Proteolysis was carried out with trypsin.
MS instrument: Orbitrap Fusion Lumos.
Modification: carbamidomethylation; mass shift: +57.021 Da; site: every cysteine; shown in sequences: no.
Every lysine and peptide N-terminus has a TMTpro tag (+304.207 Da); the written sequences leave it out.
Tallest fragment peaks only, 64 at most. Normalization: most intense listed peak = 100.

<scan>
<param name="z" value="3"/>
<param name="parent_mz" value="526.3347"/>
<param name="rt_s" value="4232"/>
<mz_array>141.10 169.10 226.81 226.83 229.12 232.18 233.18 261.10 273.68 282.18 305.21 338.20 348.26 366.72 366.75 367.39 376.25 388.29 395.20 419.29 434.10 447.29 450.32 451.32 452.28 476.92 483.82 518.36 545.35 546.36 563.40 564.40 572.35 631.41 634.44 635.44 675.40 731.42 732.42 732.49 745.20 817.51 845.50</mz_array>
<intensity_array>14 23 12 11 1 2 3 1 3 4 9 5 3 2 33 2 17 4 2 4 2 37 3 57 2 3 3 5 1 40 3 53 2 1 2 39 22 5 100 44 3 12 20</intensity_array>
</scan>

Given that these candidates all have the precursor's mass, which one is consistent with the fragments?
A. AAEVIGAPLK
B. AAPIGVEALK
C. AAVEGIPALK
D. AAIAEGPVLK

Answer: C, AAVEGIPALK.

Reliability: secure
Interpreted peaks:
y(1) 451.32
y(2) 564.40
y(3) 635.44
y(4) 732.49
y(4) 2+ 366.75
b(1) 376.25
b(2) 447.29
b(3) 546.36
b(4) 675.40
b(5) 732.42
b(6) 845.50
a(1) 348.26
a(2) 419.29
a(3) 518.36
a(6) 817.51
internal PA-CO 141.10
internal PA 169.10
internal VE 229.12
internal IPA 282.18
tag ion 305.21